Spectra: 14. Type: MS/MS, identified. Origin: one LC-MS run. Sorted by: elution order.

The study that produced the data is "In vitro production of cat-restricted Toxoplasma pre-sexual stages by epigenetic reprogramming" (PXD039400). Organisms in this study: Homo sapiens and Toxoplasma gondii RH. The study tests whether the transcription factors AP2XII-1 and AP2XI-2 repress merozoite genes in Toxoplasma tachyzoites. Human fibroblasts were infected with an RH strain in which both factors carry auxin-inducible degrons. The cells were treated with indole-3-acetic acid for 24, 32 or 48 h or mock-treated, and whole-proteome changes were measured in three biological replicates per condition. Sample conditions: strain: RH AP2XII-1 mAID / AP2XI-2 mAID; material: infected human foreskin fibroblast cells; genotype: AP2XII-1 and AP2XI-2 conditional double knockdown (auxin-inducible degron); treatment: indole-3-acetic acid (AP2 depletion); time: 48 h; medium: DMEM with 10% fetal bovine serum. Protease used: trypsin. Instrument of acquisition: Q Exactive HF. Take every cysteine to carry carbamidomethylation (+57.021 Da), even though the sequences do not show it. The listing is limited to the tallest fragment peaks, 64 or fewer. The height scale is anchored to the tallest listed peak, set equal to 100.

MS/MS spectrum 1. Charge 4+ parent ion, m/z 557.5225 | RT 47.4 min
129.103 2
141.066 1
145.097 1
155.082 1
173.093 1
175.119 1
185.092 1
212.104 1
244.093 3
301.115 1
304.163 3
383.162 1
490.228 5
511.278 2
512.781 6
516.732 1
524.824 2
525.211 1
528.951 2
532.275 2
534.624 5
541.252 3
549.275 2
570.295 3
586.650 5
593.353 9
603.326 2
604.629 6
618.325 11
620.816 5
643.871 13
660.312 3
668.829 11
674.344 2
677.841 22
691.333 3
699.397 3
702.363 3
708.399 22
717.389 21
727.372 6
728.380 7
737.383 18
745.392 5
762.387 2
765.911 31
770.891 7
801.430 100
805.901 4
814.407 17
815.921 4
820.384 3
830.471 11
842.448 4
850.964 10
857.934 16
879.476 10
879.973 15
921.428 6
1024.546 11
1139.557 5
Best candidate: ATAGDPSSSVNTDGHIVKGEER (confidence 0.99)
Precursor error: +4.3 ppm
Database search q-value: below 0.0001
Source protein: Putative ribosome biogenesis protein (TGRH88_012350, A0A7J6K9Y0)
Peak annotations:
| m/z | ion |
|---|---|
| 145.097 | a2 |
| 155.082 | b2-H2O |
| 173.093 | b2 |
| 175.119 | y1 |
| 244.093 | AGD internal |
| 304.163 | y2 |
| 490.228 | y4 |
| 512.781 | y9++ |
| 570.295 | y10++ |
| 604.629 | y17+++ |
| 618.325 | y5 |
| 620.816 | y11++ |
| 668.829 | y12-H2O++ |
| 677.841 | y12++ |
| 717.389 | y6 |
| 727.372 | y13++ |
| 762.387 | y14-NH3++ |
| 770.891 | y14++ |
| 805.901 | y15-NH3++ |
| 814.407 | y15++ |
| 830.471 | y7 |
| 857.934 | y16++ |
| 1024.546 | y9 |

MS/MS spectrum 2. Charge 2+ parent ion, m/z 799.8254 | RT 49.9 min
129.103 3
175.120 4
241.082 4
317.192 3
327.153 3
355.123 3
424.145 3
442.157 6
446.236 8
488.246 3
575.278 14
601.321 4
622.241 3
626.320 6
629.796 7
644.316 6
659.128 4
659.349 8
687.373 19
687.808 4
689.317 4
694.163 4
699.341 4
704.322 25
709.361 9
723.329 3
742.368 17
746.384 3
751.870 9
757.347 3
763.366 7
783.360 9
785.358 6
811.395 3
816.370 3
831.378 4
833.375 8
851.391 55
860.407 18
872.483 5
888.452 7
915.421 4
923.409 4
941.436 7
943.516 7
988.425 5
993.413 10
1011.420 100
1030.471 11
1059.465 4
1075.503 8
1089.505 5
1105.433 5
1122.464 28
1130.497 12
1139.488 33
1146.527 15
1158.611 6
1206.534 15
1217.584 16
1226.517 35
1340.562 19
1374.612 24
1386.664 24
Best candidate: EENSQCFEEEAAR (confidence 0.99)
Precursor error: +3.0 ppm
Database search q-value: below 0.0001
Source protein: Putative 5'-3' exoribonuclease (TGRH88_017340, A0A7J6KCQ8)
Peak annotations:
| m/z | ion |
|---|---|
| 175.120 | y1 |
| 241.082 | b2-H2O |
| 317.192 | y3 |
| 355.123 | b3-H2O |
| 442.157 | b4-H2O |
| 446.236 | y4 |
| 575.278 | y5 |
| 704.322 | y6 |
| 833.375 | y7-H2O |
| 851.391 | y7 |
| 993.413 | y8-H2O |
| 1011.420 | y8 |
| 1122.464 | y9-NH3 |
| 1139.488 | y9 |
| 1226.517 | y10 |
| 1340.562 | y11 |

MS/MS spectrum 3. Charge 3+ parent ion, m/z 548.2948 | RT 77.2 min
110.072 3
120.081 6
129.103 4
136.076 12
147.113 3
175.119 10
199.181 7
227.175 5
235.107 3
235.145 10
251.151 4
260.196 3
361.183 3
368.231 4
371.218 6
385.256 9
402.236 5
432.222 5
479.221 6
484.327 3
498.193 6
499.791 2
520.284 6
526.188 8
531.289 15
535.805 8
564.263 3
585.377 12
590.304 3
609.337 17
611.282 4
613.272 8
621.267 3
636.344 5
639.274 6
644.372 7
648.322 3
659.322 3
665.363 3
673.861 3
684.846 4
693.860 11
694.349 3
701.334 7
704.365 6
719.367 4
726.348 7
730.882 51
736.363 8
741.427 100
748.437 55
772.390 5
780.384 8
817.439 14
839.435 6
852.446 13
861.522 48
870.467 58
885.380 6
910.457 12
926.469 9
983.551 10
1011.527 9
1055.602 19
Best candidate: LHVNPATALLHDGER (confidence 0.90)
Precursor error: +2.4 ppm
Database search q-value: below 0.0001
Peak annotations:
| m/z | ion |
|---|---|
| 110.072 | Imm-H |
| 175.119 | y1 |
| 251.151 | b2 |
| 361.183 | y3 |
| 590.304 | y11++ |
| 613.272 | y5 |
| 726.348 | y6 |
| 839.435 | y7 |
| 910.457 | y8 |
| 1011.527 | y9 |
Apparently also in the isolation window: ILEPLVQER (2+, m/z 548.82): b2 227.175, y3 432.222, y4 531.289, y5 644.372, y6 741.427, y7 870.467, y8 983.551

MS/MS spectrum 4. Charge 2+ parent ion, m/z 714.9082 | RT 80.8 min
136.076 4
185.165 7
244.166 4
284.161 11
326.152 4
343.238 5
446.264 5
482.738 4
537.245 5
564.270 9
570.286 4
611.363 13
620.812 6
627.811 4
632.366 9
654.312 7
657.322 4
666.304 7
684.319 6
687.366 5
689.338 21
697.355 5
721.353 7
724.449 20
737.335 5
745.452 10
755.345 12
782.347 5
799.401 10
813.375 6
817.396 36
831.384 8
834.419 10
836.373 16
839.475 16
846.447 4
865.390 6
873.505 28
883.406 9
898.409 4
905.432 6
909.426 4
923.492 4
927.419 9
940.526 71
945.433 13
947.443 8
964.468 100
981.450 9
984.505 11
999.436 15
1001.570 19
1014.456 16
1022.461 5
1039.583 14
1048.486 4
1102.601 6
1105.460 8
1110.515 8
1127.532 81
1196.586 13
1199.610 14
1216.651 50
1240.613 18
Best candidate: LVGGTGAGALSVAVEK (confidence 0.90)
Precursor error: +2.4 ppm
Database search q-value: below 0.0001
Source protein: Dip2/Utp12 family protein (BN1205_046050, B9QFN5)
Peak annotations:
| m/z | ion |
|---|---|
| 185.165 | a2 |
| 446.264 | y4 |
| 632.366 | y6 |
| 745.452 | y7 |
| 873.505 | y9 |
| 1001.570 | y11 |
| 1102.601 | y12 |
| 1199.610 | y14-NH3 |
| 1216.651 | y14 |
Apparently also in the isolation window: KPTDGASSSNCVTDISHLVR (3+, m/z 715.35): y5 611.363, b7 657.322, y6 724.449, b9 831.384, y7 839.475, y8 940.526, b10 945.433, b11 1105.460

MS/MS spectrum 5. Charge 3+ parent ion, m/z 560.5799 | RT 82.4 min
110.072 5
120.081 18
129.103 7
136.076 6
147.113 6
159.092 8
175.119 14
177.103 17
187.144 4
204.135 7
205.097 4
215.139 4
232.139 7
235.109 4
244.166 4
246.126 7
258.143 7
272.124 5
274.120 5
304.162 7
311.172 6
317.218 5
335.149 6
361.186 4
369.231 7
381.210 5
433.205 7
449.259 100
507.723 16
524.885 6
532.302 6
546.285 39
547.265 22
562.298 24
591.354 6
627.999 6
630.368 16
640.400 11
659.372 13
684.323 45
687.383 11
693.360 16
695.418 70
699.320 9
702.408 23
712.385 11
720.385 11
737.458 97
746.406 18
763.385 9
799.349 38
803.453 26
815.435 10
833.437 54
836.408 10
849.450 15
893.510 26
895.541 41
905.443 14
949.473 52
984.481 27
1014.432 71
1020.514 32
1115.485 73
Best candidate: GFSSWTSQDHWEGR (confidence 0.99)
Precursor error: +3.2 ppm
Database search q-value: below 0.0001
Source protein: RNA recognition motif-containing protein (BN1205_084640, B9PTB9)
Peak annotations:
| m/z | ion |
|---|---|
| 110.072 | Imm-H |
| 120.081 | Imm-F |
| 159.092 | Imm-W |
| 175.119 | y1 |
| 177.103 | a2 |
| 205.097 | b2 |
| 232.139 | y2 |
| 274.120 | b3-H2O |
| 361.186 | y3 |
| 507.723 | y8++ |
| 547.265 | y4 |
| 684.323 | y5 |
| 799.349 | y6 |
| 1014.432 | y8 |
| 1115.485 | y9 |

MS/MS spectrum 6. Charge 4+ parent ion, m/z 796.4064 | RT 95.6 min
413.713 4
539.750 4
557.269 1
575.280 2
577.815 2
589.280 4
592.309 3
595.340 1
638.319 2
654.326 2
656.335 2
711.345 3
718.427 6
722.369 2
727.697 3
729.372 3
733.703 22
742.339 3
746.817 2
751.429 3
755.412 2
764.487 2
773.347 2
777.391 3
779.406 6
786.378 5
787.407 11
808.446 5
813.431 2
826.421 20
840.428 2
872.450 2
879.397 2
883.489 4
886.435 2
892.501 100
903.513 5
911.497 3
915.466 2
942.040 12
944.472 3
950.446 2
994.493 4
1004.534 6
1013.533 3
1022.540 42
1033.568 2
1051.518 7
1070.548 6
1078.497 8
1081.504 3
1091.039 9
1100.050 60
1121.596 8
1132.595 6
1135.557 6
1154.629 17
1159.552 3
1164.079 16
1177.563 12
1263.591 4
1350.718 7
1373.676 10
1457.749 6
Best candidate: AGQASAAVSLGAPGGTGSLGDHAQVPVPHSVSGSR (confidence 0.90)
Precursor error: +3.2 ppm
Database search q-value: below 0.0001
Peak annotations:
| m/z | ion |
|---|---|
| 413.713 | y8++ |
| 557.269 | b7 |
| 575.280 | y6-NH3 |
| 592.309 | y6 |
| 638.319 | b8-H2O |
| 656.335 | b8 |
| 711.345 | y7-H2O |
| 729.372 | y7 |
| 733.703 | y23+++ |
| 826.421 | y8 |
| 915.466 | y18++ |
| 994.493 | y20++ |
| 1004.534 | y10-H2O |
| 1022.540 | y10 |
| 1051.518 | y22++ |
| 1091.039 | y23-H2O++ |
| 1100.050 | y23++ |
| 1121.596 | y11 |
| 1135.557 | y24++ |
| 1164.079 | y25++ |
| 1457.749 | y14 |

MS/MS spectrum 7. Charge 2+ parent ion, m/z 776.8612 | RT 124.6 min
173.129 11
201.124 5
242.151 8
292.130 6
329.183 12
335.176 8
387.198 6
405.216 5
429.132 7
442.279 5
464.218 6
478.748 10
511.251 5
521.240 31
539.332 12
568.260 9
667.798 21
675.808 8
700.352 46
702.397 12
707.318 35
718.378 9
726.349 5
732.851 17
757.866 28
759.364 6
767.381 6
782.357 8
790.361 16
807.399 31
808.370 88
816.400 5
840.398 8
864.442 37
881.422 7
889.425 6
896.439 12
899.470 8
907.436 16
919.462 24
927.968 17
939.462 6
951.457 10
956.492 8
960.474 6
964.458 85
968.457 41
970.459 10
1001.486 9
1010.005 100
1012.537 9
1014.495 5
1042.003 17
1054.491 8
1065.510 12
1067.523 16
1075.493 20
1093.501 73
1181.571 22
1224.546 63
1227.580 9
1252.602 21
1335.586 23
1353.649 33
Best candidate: SIQMEGVTWGEGMK (confidence 0.99)
Precursor error: +1.1 ppm
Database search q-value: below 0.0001
Source protein: EF-1 guanine nucleotide exchange domain-containing protein (BN1205_070700, B9PQK6)
Peak annotations:
| m/z | ion |
|---|---|
| 173.129 | a2 |
| 201.124 | b2 |
| 242.151 | IQ internal |
| 329.183 | b3 |
| 335.176 | y3 |
| 464.218 | y4 |
| 521.240 | y5 |
| 667.798 | y12-H2O++ |
| 707.318 | y6 |
| 790.361 | y7-H2O |
| 808.370 | y7 |
| 889.425 | y8-H2O |
| 907.436 | y8 |
| 964.458 | y9 |
| 1075.493 | y10-H2O |
| 1093.501 | y10 |
| 1224.546 | y11 |

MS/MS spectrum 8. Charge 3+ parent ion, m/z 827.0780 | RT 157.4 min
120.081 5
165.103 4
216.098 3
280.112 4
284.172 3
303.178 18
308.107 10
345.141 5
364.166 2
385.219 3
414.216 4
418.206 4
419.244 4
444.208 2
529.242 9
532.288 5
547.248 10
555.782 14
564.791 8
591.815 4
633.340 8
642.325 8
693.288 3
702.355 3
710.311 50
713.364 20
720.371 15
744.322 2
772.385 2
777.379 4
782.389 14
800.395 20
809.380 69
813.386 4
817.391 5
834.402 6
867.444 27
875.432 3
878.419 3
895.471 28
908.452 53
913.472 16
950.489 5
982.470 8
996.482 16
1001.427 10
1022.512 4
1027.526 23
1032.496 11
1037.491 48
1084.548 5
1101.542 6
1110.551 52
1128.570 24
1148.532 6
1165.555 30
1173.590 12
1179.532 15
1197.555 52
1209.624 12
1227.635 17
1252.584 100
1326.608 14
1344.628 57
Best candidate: YIHDLASLNTVSQEVVYEDQR (confidence 0.99)
Precursor error: +3.8 ppm
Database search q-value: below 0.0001
Peak annotations:
| m/z | ion |
|---|---|
| 216.098 | NT internal |
| 303.178 | y2 |
| 345.141 | SQE internal |
| 414.216 | b3 |
| 418.206 | y3 |
| 444.208 | VSQE internal |
| 529.242 | b4 |
| 547.248 | y4 |
| 555.782 | b10-H2O++ |
| 564.791 | b10++ |
| 642.325 | b5 |
| 693.288 | y5-NH3 |
| 710.311 | y5 |
| 713.364 | b6 |
| 777.379 | b14-H2O++ |
| 782.389 | b7-H2O |
| 800.395 | b7 |
| 809.380 | y6 |
| 895.471 | b8-H2O |
| 908.452 | y7 |
| 913.472 | b8 |
| 1022.512 | b18-H2O++ |
| 1027.526 | b9 |
| 1037.491 | y8 |
| 1110.551 | b10-H2O |
| 1128.570 | b10 |
| 1148.532 | y9-NH3 |
| 1165.555 | y9 |
| 1209.624 | b11-H2O |
| 1227.635 | b11 |
| 1252.584 | y10 |
Apparently also in the isolation window: FCFSNEFSTFTHK (2+, m/z 826.37): y2 284.172, b2 308.107, y3 385.219, y4 532.288, y5 633.340, y6 720.371, y7 867.444, y8 996.482, y10 1197.555, y11 1344.628

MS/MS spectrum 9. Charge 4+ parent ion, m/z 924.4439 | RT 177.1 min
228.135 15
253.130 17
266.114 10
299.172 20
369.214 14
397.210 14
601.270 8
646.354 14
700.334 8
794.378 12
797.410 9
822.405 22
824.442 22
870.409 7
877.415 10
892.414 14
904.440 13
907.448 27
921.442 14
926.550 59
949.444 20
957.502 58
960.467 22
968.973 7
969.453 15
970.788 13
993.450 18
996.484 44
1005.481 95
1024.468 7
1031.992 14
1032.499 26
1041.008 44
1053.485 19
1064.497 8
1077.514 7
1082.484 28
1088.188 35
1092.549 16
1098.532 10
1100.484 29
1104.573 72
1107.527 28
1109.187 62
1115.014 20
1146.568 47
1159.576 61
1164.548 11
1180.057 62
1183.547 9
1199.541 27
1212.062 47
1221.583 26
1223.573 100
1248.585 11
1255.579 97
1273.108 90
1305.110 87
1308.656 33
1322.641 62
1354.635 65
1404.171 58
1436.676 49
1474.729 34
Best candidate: VQAAPAANTYVVSGHYEERPNM(+15.99)FPGGLPGMFSQR (confidence 0.90)
Precursor error: +0.2 ppm
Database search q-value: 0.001
Peak annotations:
| m/z | ion |
|---|---|
| 228.135 | b2 |
| 299.172 | b3 |
| 822.405 | y7 |
| 824.442 | b9 |
| 870.409 | y23+++ |
| 904.440 | y16++ |
| 960.467 | y17-NH3++ |
| 968.973 | y17++ |
| 1024.468 | y18-H2O++ |
| 1032.499 | y10-NH3 |
| 1053.485 | b30+++ |
| 1109.187 | y30+++ |
| 1115.014 | y19++ |
| 1146.568 | y11 |
| 1180.057 | y21-CH4SO++ |
| 1183.547 | y20++ |
| 1212.062 | y21++ |
| 1223.573 | y22-CH4SO++ |
| 1255.579 | y22++ |
| 1273.108 | y23-CH4SO++ |
| 1305.110 | y23++ |
| 1322.641 | y24-CH4SO++ |
| 1354.635 | y24++ |

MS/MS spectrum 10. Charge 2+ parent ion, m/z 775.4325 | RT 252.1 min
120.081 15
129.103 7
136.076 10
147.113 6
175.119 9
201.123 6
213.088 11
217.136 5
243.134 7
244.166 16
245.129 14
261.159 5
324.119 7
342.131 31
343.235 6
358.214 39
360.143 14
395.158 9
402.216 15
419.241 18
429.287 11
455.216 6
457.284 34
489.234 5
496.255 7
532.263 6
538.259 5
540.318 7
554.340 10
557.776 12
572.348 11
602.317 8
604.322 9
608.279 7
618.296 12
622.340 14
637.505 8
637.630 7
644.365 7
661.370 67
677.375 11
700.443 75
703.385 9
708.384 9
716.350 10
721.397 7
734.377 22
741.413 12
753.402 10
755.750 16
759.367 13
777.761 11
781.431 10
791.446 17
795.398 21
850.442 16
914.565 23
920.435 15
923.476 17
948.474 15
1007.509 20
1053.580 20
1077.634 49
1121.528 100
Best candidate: ETELYTIPFLVPK (confidence 0.99)
Precursor error: +4.2 ppm
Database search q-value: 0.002
Source protein: Uncharacterized protein (BN1205_045670, B9QFJ7)
Peak annotations:
| m/z | ion |
|---|---|
| 120.081 | Imm-F |
| 129.103 | y1-H2O |
| 136.076 | Imm-Y |
| 147.113 | y1 |
| 213.088 | b2-H2O |
| 244.166 | y2 |
| 342.131 | b3-H2O |
| 343.235 | y3 |
| 358.214 | IPF internal |
| 360.143 | b3 |
| 455.216 | b4-H2O |
| 457.284 | PFLV internal |
| 700.443 | y6 |
| 914.565 | y8 |
| 1077.634 | y9 |

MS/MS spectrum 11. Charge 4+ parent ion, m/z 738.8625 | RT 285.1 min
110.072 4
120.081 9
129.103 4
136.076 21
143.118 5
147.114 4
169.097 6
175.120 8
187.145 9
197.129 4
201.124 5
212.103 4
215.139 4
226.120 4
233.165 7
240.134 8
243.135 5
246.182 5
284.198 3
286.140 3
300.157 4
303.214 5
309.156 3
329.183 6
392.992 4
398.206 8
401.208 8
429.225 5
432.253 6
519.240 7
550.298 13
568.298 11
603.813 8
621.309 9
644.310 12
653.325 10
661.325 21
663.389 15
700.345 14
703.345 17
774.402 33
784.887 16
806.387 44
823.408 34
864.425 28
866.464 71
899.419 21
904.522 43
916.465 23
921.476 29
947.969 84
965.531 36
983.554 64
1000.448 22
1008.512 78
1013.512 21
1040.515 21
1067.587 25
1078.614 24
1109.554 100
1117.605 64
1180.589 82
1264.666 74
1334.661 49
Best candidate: FLGQGSAYYAPAASAVAM(+15.99)ATSFLNDEKR (confidence 0.90)
Precursor error: +2.9 ppm
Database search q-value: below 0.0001
Source protein: L-lactate dehydrogenase (BN1205_023290, A0A0F7UY31)
Peak annotations:
| m/z | ion |
|---|---|
| 120.081 | Imm-F |
| 136.076 | Imm-Y |
| 175.120 | y1 |
| 233.165 | a2 |
| 240.134 | APA internal |
| 303.214 | y2 |
| 329.183 | ASAV internal |
| 432.253 | y3 |
| 644.310 | b7-NH3 |
| 661.325 | b7 |
| 774.402 | y6 |
| 784.887 | y14++ |
| 806.387 | b8-H2O |
| 921.476 | y7 |
| 947.969 | y18++ |
| 1008.512 | y8 |
| 1109.554 | y9 |
| 1180.589 | y10 |
| 1334.661 | y12-CH4SO |

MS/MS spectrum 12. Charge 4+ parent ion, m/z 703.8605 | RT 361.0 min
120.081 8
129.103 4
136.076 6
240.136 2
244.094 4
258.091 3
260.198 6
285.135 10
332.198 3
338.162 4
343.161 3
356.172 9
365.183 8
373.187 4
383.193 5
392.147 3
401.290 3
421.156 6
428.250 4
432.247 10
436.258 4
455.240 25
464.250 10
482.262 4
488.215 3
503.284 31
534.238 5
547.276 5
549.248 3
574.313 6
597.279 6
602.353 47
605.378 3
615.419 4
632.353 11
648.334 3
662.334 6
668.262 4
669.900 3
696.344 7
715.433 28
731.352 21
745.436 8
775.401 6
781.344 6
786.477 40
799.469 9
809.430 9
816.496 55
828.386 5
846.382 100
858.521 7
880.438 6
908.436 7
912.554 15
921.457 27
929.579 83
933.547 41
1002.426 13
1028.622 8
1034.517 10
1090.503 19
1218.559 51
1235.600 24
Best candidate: HFAVFEDPFQKPCYLFALVAGDLK (confidence 0.99)
Precursor error: +1.2 ppm
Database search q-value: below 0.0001
Peak annotations:
| m/z | ion |
|---|---|
| 120.081 | Imm-F |
| 129.103 | y1-H2O |
| 136.076 | Imm-Y |
| 244.094 | AGD internal |
| 258.091 | PC internal |
| 260.198 | y2 |
| 285.135 | b2 |
| 332.198 | LFA internal |
| 338.162 | b3-H2O |
| 343.161 | VAGD internal |
| 356.172 | b3 |
| 373.187 | PFQ internal |
| 392.147 | FED internal |
| 421.156 | PCY internal |
| 432.247 | y4 |
| 455.240 | b4 |
| 488.215 | DPFQ internal |
| 503.284 | y5 |
| 534.238 | PCYL internal |
| 549.248 | KPCY internal |
| 602.353 | y6 |
| 715.433 | y7 |
| 731.352 | b6 |
| 786.477 | y8 |
| 846.382 | b7 |
| 933.547 | y9 |
| 1028.622 | y10-H2O |
| 1090.503 | b9 |
| 1218.559 | b10 |

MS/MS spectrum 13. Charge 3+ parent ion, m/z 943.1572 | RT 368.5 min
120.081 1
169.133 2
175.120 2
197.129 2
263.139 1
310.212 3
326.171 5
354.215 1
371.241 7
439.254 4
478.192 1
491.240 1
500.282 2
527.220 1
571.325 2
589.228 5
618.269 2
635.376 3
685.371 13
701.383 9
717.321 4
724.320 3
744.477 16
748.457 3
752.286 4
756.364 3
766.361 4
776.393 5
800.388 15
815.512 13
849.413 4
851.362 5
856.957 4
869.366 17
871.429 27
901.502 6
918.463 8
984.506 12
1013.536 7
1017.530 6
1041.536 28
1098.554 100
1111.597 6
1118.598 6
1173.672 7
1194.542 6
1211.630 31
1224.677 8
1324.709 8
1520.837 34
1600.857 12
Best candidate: ESFQDYVPEVLPVLLGGLADNAEPVR (confidence 0.99)
Precursor error: +2.0 ppm
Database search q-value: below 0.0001
Source protein: Putative GCN1 (TGRH88_075740, A0A7J6K2U3)
Peak annotations:
| m/z | ion |
|---|---|
| 120.081 | Imm-F |
| 169.133 | VP-CO internal |
| 175.120 | y1 |
| 197.129 | VP internal |
| 263.139 | YV internal |
| 310.212 | VLP internal |
| 326.171 | VPE internal |
| 354.215 | y3-NH3 |
| 371.241 | y3 |
| 439.254 | PEVL internal |
| 478.192 | SFQD internal |
| 500.282 | y4 |
| 571.325 | y5 |
| 589.228 | b5-H2O |
| 635.376 | PEVLPV internal |
| 685.371 | y6 |
| 752.286 | b6-H2O |
| 800.388 | y7 |
| 851.362 | b7-H2O |
| 869.366 | b7 |
| 871.429 | y8 |
| 984.506 | y9 |
| 1041.536 | y10 |
| 1098.554 | y11 |
| 1194.542 | b10 |
| 1211.630 | y12 |
| 1324.709 | y13 |
| 1520.837 | y15 |

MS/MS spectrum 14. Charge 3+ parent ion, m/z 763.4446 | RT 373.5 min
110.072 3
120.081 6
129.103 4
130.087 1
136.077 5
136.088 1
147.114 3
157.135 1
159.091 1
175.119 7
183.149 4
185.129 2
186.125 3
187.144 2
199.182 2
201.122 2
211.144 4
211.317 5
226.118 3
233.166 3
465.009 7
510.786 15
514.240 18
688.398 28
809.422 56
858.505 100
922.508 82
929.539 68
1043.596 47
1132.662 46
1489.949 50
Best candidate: YAAHAPVVLPLLNAGLTALLDR (confidence 0.90)
Precursor error: +2.9 ppm
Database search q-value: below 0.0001
Source protein: Transmembrane protein (BN1205_056640, V4ZDB4)
Peak annotations:
| m/z | ion |
|---|---|
| 110.072 | Imm-H |
| 136.077 | Imm-Y |
| 157.135 | AL-CO internal |
| 175.119 | y1 |
| 183.149 | LP-CO internal |
| 185.129 | AL internal |
| 211.144 | LP internal |
| 514.240 | b5 |
| 688.398 | y6 |
| 809.422 | b8 |
| 858.505 | y8 |
| 922.508 | b9 |
| 929.539 | y9 |
| 1043.596 | y10 |
| 1132.662 | b11 |